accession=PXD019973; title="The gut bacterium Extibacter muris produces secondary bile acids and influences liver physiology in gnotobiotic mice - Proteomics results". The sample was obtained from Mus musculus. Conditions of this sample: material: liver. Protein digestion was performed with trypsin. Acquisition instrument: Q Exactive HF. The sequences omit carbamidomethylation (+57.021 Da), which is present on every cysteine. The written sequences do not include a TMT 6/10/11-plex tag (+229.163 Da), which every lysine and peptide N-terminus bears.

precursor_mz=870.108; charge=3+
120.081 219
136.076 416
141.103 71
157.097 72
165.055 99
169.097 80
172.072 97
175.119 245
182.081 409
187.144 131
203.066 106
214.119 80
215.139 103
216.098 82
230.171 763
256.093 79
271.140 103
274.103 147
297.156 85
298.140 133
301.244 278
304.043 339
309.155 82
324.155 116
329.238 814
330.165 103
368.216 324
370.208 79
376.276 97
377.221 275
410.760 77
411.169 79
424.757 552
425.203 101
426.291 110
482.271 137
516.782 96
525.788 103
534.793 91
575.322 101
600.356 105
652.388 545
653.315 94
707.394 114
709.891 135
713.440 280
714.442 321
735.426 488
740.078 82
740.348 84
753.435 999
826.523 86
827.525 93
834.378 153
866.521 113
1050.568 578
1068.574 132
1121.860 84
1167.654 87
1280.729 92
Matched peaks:
136.076  immonium Y
157.097  int. VG
172.072  int. GN
182.081  y1
187.144  int. TI-CO
203.066  int. DS
214.119  int. NV
215.139  int. TI
216.098  int. QS
230.171  cleaved tag
256.093  int. SDA-H2O
271.140  int. VGN
274.103  int. SDA
301.244  a1
324.155  y3
329.238  b1
330.165  int. TID
370.208  int. VGNV
425.203  int. PPET
426.291  b2
652.388  b4
653.315  int. PPETID
735.426  b5-H2O
753.435  b5
866.521  b6
1050.568  b8-H2O
1068.574  b8
1167.654  b9
1280.729  b10
Sequence: VPPETIDSVIVGNVMQSSSDAAY (probable)
Modified residues: only the fixed ones
Chemical formula: C110[13C]4H183N26[15N]O40S
Share of listed intensity explained: 60%
Bonds covered: 10 of 22
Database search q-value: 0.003
Observed mass: 2607.302 Da
Stretches of unproven order: P3-E4, D7-S8, V11-D20